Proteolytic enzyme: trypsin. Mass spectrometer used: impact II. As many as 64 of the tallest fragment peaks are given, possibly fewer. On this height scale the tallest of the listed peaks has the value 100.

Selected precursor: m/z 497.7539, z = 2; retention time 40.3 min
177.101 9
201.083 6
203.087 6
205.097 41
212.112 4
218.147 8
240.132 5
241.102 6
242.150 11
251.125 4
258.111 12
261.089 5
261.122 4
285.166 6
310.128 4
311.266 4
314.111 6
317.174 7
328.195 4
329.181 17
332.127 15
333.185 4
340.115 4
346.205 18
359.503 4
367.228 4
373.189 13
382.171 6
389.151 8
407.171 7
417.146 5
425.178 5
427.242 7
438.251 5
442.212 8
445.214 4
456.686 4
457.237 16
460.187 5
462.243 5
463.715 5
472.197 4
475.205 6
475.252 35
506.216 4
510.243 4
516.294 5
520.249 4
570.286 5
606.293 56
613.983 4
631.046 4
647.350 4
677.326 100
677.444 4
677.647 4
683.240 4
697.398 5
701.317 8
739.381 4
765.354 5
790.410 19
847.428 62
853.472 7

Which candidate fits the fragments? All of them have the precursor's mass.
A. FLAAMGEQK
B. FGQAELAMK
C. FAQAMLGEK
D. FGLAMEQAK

Answer D: FGLAMEQAK.

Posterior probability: 0.99
Assignments: y2+ = 218.147 | y3+ = 346.205 | y4+ = 475.252 | y5+ = 606.293 | y6+ = 677.326 | y7+ = 790.410 | y8+ = 847.428 | b2+ = 205.097 | b5+ = 520.249 | y3-H2O+ = 328.195 | y3-NH3+ = 329.181 | y4-H2O+ = 457.237 | a2+ = 177.101 | internal-GLA = 242.150 | internal-ME = 261.089 | internal-AME = 332.127 | internal-GLAM = 373.189 | internal-AMEQ = 460.187